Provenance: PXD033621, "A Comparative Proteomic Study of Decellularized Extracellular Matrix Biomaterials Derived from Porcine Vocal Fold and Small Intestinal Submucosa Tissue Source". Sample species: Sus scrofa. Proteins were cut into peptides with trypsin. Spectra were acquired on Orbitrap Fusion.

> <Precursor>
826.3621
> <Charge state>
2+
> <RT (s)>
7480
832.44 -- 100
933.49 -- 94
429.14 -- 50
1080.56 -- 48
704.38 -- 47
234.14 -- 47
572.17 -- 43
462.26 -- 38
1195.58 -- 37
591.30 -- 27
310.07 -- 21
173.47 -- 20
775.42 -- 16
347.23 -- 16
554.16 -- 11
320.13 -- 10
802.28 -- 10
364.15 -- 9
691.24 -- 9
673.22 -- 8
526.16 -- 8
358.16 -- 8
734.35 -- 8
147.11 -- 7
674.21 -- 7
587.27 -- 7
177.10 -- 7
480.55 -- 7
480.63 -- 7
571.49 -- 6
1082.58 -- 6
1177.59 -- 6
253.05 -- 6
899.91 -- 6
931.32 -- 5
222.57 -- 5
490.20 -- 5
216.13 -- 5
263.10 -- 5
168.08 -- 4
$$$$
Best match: TC(triox)GFDFTGALEDISK
Reliability: 90%
Close rivals: nothing close
PTMs: trioxidation on C2
Molecular formula: C70H106N16O28S
Monoisotopic mass: 1650.7083 Da
Error: +0.8 ppm
Intensity explained: 77%
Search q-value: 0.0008
Measured neutral mass: 1650.710 Da
Peak identities:
147.11	y1
234.14	y2
347.23	y3
462.26	y4
591.30	y5
704.38	y6
775.42	y7
832.44	y8
933.49	y9
1080.56	y10
1195.58	y11
253.05	b2
310.07	b3
572.17	b5
216.13	y2-H2O
554.16	b5-H2O
802.28	b7-H2O
263.10	int FD
320.13	int GFD
358.16	int LED
364.15	int DFT